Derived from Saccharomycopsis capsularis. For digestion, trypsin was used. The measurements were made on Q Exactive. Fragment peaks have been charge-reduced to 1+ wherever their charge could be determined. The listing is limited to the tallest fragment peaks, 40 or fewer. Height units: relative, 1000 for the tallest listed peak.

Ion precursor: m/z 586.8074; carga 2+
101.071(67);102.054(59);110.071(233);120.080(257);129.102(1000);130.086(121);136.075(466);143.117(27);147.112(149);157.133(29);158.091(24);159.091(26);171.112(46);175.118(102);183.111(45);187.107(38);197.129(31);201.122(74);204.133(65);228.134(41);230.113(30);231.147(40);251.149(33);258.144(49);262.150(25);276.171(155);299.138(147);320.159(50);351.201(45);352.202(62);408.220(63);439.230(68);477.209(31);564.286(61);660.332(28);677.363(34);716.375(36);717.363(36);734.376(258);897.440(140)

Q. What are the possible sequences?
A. FKYPTQNFK
Confidence in the match: very likely, 95%

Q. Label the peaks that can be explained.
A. y1 at 147.112, y3 at 408.220, y6 at 734.376, y7 at 897.440, b2 at 276.171, b3 at 439.230, y1-H2O at 129.102, y1-NH3 at 130.086, int TQ at 230.113, immonium Q at 101.071, immonium F at 120.080, immonium Y at 136.075

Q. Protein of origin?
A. Small ribosomal subunit protein mS35 (DASC09_037410, A0AAV5QNW9, Saccharomycopsis crataegensis), residues 231 to 239.

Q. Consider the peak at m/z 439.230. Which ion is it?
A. m/z: 439.230 | Ion: b3 | Description: the first 3 residues (FKY), charge 1+

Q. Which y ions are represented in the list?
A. y1, y3, y6 and y7.

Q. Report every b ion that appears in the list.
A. b2 and b3.